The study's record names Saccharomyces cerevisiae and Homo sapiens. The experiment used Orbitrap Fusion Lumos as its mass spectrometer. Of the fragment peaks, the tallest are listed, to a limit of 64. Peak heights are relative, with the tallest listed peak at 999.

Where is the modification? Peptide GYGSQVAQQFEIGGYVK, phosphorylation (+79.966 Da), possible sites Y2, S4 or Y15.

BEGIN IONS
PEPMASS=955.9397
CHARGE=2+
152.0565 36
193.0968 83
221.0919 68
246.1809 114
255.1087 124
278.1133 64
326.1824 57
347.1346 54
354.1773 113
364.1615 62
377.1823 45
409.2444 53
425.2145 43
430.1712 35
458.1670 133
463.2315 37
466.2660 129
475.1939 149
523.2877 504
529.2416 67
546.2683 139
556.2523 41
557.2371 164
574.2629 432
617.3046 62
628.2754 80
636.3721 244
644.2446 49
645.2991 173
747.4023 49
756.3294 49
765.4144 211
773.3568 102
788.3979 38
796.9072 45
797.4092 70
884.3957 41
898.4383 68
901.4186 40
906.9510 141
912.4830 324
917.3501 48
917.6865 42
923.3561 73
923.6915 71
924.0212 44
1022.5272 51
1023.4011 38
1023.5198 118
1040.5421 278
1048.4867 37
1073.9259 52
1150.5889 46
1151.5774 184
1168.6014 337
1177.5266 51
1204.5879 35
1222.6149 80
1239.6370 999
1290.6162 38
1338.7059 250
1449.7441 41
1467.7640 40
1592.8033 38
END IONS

Looking at b2 at 221.0919 and b3 at 278.1133, the match is with S4, not with Y2. Modification at S4 explains y5 at 523.2877, y10 at 1168.6014 and y11 at 1239.6370; modification at Y15 does not. The site turns out to be S4: GYGS(+79.97)QVAQQFEIGGYVK.

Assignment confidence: almost certain
Interpreted peaks: 193.0968: a2, 221.0919: b2, 246.1809: y2, 278.1133: b3, 347.1346: b4-H3PO4, 377.1823: int(GGYV), 409.2444: y3, 466.2660: y4, 475.1939: b5-H3PO4, 523.2877: y5, 574.2629: b6-H3PO4, 636.3721: y6, 645.2991: b7-H3PO4, 747.4023: y7-H2O, 765.4144: y7, 773.3568: b8-H3PO4, 796.9072: y15-H3PO4^2, 797.4092: y15-H3PO4^2+i, 901.4186: b9-H3PO4, 906.9510: p-H3PO4^2, 912.4830: y8, 1022.5272: y9-H2O, 1023.5198: y9-NH3, 1040.5421: y9, 1048.4867: b10-H3PO4, 1150.5889: y10-H2O, 1151.5774: y10-NH3, 1168.6014: y10, 1177.5266: b11-H3PO4, 1222.6149: y11-NH3, 1239.6370: y11, 1290.6162: b12-H3PO4, 1338.7059: y12, 1449.7441: y13-NH3, 1592.8033: y15-H3PO4